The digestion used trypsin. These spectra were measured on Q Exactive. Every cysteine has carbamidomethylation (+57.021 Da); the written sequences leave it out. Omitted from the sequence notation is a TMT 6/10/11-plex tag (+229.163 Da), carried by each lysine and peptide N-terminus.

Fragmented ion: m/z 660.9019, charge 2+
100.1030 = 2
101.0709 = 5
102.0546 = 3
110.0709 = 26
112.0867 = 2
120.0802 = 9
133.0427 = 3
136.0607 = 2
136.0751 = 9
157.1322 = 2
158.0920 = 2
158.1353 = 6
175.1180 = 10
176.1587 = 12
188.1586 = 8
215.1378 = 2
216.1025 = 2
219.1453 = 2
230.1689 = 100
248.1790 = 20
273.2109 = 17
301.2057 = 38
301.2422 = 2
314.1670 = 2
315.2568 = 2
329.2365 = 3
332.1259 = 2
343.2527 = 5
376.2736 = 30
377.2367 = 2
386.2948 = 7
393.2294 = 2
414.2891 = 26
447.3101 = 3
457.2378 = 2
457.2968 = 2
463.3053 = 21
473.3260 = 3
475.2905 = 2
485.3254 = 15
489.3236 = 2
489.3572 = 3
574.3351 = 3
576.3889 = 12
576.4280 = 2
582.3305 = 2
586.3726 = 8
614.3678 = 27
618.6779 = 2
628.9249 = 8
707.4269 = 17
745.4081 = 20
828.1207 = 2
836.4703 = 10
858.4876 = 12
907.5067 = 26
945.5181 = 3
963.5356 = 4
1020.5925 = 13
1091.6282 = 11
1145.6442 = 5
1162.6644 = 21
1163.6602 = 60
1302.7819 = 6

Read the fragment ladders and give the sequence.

Converting the precursor at m/z 660.9019 (2+) to neutral mass gives 1319.789 Da.

y ladder (C-terminus first), start = water + proton (19.018):
y1 376.2736: +357.2558 = K(+229.16)
y2 463.3053: +87.0317 = S
y3 576.3889: +113.0836 = L/I
y4 707.4269: +131.0380 = M
y5 836.4703: +129.0434 = E
y6 907.5067: +71.0364 = A
y7 1020.5925: +113.0858 = L/I
From the end of the y ladder to the whole peptide (MH+): 300.20 = A with the terminal +229.16

b series, read from the N-terminus, beginning at a proton (1.007):
b1 301.2057: +300.1984 = A with the terminal +229.16
b2 414.2891: +113.0834 = L/I
b3 485.3254: +71.0363 = A
b4 614.3678: +129.0424 = E
b5 745.4081: +131.0403 = M
b6 858.4876: +113.0795 = L/I
b7 945.5181: +87.0305 = S
Mass difference, last b ion to MH+ minus H2O: 357.27 = K(+229.16)

The sequence assigned to this spectrum is AIAEMLSK, and its computed mass is 1319.789 Da. Caveat: nothing in these steps tells L from I.

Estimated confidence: 0.99
Fragment annotation: 376.27 is y1, 463.31 is y2, 576.39 is y3, 707.43 is y4, 836.47 is y5, 907.51 is y6, 1020.59 is y7, 301.21 is b1, 414.29 is b2, 485.33 is b3, 614.37 is b4, 745.41 is b5, 858.49 is b6, 945.52 is b7, 273.21 is a1, 386.29 is a2, 586.37 is a4, 314.17 is internal IAE, 332.13 is internal AEM, 102.05 is imm E, 230.17 is intact tag